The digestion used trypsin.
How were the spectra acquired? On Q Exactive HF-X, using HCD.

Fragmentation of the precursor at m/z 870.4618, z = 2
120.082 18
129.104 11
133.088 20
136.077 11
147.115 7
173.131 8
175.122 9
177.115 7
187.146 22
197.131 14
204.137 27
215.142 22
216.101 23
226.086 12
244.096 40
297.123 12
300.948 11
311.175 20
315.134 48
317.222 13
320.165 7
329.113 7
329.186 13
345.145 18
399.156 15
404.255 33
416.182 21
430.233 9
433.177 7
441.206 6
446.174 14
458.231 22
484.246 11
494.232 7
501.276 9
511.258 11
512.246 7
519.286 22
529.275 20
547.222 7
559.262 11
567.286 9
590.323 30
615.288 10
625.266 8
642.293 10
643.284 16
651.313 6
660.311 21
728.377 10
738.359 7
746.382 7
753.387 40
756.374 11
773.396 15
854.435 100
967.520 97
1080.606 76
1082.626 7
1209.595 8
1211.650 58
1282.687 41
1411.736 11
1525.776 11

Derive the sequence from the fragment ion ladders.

The neutral mass of the precursor (m/z 870.4618, 2+) is 1738.909 Da.

y fragments, read from the C-terminus, starting with one water and one proton (19.018):
y1 147.115: +128.097 = K
y2 204.137: +57.022 = G
y3 317.222: +113.085 = L/I
y4 404.255: +87.033 = S
y5 519.286: +115.031 = D
y6 590.323: +71.037 = A
y7 753.387: +163.064 = Y
y8 854.435: +101.048 = T
y9 967.520: +113.085 = L/I
y10 1080.606: +113.086 = L/I
y11 1211.650: +131.044 = M
y12 1282.687: +71.037 = A
y13 1411.736: +129.049 = E
y14 1525.776: +114.040 = N
MH+ minus the last y ion: 214.14 = maybe L/I + T; order not shown

b ladder as read from the N-terminus, with a proton (1.007) as the base:
b2 215.142: +214.135 = maybe L/I + T; order not shown
b3 329.186: +114.044 = N
b4 458.231: +129.045 = E
b6 660.311: +202.080 = maybe A + M, or C + V, or T + T; order not shown
b7 773.396: +113.085 = L/I

So far the sequence reads <214.135>NEAMLLTYADSLGK, with masses in place of the unread parts. L stands for leucine or isoleucine, which have the same mass.

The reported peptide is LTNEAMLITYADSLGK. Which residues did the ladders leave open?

214.135 = LT (calculated 214.132)
The peptide's calculated mass is 1738.881 Da.

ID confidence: near certain
Peak labels: 147.115: y1; 204.137: y2; 317.222: y3; 404.255: y4; 519.286: y5; 590.323: y6; 753.387: y7; 854.435: y8; 967.520: y9; 1080.606: y10; 1211.650: y11; 1282.687: y12; 1411.736: y13; 1525.776: y14; 215.142: b2; 329.186: b3; 458.231: b4; 660.311: b6; 773.396: b7; 129.104: y1-H2O; 501.276: y5-H2O; 197.131: b2-H2O; 311.175: b3-H2O; 441.206: b4-NH3; 511.258: b5-H2O; 512.246: b5-NH3; 643.284: b6-NH3; 756.374: b7-NH3; 187.146: a2; 430.233: a4; 216.101: int(TN); 226.086: int(NE-H2O); 244.096: int(NE); 297.123: int(NEA-H2O); 315.134: int(NEA); 345.145: int(TNE); 416.182: int(TNEA); 446.174: int(NEAM); 136.077: imm Y